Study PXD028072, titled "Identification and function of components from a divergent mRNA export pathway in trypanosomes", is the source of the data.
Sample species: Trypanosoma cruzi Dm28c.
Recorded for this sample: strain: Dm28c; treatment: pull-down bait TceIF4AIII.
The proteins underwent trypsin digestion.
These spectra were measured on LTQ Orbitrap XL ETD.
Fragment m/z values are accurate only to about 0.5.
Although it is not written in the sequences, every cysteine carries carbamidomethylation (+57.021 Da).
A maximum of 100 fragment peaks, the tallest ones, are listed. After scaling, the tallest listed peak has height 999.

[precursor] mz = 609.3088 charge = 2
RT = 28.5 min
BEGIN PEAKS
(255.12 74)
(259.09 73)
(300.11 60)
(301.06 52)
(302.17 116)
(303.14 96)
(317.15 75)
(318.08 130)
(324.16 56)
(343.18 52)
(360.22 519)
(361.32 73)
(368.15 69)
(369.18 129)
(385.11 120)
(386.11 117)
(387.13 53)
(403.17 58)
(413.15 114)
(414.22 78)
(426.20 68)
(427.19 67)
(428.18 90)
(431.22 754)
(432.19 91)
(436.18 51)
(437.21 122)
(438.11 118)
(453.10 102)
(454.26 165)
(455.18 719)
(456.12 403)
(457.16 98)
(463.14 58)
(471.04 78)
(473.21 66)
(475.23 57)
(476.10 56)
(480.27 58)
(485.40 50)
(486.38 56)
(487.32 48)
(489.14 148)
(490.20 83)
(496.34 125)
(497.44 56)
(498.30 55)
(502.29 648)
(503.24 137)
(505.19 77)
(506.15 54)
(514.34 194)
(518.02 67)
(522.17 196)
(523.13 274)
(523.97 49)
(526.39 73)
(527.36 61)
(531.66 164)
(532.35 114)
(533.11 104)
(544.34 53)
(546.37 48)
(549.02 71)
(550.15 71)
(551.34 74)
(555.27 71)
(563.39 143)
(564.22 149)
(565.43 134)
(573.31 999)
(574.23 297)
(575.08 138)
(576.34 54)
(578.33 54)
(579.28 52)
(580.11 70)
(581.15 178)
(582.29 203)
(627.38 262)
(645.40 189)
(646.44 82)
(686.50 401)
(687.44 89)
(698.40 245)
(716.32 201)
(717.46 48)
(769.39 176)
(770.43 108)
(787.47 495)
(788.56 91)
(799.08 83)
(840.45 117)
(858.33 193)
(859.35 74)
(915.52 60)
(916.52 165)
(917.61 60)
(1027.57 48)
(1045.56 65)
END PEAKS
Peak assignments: y3 360.22, y5 502.29, y6 573.31, y7 686.50, y8 787.47, y9 916.52, y10 1045.56, b3 302.17, b5 532.35, b6 645.40, b7 716.32, b9 858.33, b10 915.52, y3-NH3 343.18, y10-H2O 1027.57, b4-H2O 413.15, b6-H2O 627.38, b7-H2O 698.40, b8-H2O 769.39, b9-H2O 840.45, a4 403.17, y4 or b4 431.22, y3 isotope 361.32, y5 isotope 503.24, y6 isotope 574.23, b6 isotope 646.44, y7 isotope 687.44, b7 isotope 717.46, y8 isotope 788.56, b9 isotope 859.35, y9 isotope 917.61
Candidates, best first:
* TAEETLAAAGQR | 0.99
Modifications: none
Monoisotopic mass: 1216.6048 Da
Matched intensity: 49%
Bonds covered: 8 of 11
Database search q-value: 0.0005
Measured neutral mass: 1216.603 Da
Order not fixed by the main ion series: T1-A2, Q11-R12